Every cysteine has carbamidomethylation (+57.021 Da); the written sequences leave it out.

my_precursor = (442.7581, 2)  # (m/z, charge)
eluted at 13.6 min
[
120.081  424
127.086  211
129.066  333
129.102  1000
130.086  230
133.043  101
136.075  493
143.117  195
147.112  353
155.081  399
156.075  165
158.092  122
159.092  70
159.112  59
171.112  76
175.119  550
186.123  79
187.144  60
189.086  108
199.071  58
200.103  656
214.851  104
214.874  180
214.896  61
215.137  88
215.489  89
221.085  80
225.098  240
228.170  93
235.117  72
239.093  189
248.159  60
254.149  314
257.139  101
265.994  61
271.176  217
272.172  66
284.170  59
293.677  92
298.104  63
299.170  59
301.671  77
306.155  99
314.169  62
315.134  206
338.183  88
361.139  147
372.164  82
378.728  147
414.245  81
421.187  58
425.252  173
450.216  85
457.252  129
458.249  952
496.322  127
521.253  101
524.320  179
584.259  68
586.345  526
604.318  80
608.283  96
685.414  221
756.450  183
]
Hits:
  GAAVKPWR, 0.99
Matched intensity: 40%
Precursor neutral mass: 883.502 Da
Order taken from the database: none
Matched peaks:
mz,ion
129.066,b2
158.092,y1-17
159.092,imm(W)
175.119,y1
200.103,b3
254.149,b6-17(2+)
271.176,a4
293.677,y4(2+)
299.170,b4
378.728,y6(2+)
414.245,y7(2+)
458.249,y3
496.322,a6
524.320,b6
586.345,y4
685.414,y5
756.450,y6

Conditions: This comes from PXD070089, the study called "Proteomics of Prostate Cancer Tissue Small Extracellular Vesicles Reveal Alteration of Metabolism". Sample from Mus musculus. Sample conditions: material: prostate tissue small extracellular vesicles; extract: ultracentrifugation with iodixanol density cushion. enzyme=trypsin. Recorded with HCD fragmentation (instrument: Q Exactive HF).